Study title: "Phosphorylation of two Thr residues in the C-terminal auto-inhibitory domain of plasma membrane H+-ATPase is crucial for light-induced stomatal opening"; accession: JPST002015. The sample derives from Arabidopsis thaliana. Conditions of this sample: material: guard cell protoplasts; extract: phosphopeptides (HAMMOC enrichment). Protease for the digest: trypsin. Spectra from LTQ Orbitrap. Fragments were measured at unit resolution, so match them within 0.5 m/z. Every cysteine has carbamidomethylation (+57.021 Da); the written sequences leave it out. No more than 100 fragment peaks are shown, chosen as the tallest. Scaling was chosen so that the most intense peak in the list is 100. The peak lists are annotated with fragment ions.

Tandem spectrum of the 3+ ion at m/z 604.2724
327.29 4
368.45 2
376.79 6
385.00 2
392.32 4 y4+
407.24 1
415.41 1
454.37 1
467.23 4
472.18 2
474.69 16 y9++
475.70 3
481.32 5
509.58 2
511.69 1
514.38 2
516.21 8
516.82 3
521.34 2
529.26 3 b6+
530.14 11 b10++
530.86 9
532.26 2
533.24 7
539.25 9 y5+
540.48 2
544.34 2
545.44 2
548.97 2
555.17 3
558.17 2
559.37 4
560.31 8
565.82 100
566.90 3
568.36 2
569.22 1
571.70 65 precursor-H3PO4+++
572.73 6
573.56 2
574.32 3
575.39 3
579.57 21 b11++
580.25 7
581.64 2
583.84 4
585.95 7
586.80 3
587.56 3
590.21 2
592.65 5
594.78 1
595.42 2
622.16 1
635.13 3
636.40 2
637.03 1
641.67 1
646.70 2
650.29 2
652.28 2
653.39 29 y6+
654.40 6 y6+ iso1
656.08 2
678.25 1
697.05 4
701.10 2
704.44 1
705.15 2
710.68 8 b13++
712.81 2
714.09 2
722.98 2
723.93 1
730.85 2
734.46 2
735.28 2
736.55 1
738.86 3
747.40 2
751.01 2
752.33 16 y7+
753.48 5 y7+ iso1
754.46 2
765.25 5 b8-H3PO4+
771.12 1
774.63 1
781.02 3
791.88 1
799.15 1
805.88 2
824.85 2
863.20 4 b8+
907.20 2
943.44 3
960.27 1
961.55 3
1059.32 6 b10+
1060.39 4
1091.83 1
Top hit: LSALSGS[Phospho]S[Phospho]PVVNFGTSK, fairly high, 90%; alternatively LSALS[Phospho]GSS[Phospho]PVVNFGTSK, very low, 10%
Positional isomers that this scan does not fully resolve.
PTMs: phosphorylation on S7 and phosphorylation on S8; Monoisotopic mass: 1809.7951 Da; Precursor mass error: +0.1 ppm; Backbone bonds with an ion: 6 of 16; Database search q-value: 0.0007; Neutral mass: 1809.795 Da; Order not fixed by the main ion series: L1-G6, P9-V10, G14-K17